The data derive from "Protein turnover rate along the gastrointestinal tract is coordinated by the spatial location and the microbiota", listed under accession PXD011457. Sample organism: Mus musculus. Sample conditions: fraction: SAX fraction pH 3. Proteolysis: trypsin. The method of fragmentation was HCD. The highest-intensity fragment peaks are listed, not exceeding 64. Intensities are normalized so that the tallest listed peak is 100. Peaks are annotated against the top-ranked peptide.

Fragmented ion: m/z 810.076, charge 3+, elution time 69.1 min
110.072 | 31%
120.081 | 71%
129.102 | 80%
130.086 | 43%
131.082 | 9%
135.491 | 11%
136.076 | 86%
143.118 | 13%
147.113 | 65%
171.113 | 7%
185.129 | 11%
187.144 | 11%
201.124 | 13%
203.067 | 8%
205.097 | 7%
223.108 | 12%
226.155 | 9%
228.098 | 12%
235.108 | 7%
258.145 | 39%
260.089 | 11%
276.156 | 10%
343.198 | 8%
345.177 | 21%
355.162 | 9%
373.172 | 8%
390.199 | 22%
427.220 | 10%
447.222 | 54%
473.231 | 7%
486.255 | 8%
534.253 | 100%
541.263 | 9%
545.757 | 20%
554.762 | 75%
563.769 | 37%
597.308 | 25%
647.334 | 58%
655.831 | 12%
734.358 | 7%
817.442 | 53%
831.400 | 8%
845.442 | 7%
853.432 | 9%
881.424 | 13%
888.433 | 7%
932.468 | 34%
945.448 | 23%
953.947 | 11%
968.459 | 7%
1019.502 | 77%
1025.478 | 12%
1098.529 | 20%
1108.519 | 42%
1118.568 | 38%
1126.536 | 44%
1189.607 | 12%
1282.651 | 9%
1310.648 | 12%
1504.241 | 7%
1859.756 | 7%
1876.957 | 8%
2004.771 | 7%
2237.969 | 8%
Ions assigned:
y1+	147.113
y2+	276.156
y3+	390.199
y4+	447.222
y5+	534.253
y8+	817.442
y9+	932.468
y10+	1019.502
y11+	1118.568
y12+	1189.607
b8+	734.358
b9+	881.424
b10+	968.459
b11+	1025.478
b12+	1126.536
b12++	563.769
b14+	1310.648
b14++	655.831
y1-H2O+	129.102
y1-NH3+	130.086
y2-H2O+	258.145
y3-NH3+	373.172
b12-H2O+	1108.519
b12-H2O++	554.762
b20-H2O+	1876.957
a9+	853.432
a12+	1098.529
a14+	1282.651
internal AV-CO	143.118
internal AV	171.113
internal LA	185.129
internal LS	201.124
internal SD	203.067
internal SF	235.108
internal SDG	260.089
internal GTLA	343.198
Imm-F	120.081
Imm-Y	136.076
Proposed sequence: YGGVRGGSFSGTLAVSDGLLSGNEK
Match confidence: confident, 99%
Chemical formula: C104H166N30O37; Matched intensity: 77%; Cleavages seen: 15 of 24; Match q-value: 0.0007; Protein: Keratin, type I cytoskeletal 19 (Krt19, P19001); Measured neutral mass: 2427.206 Da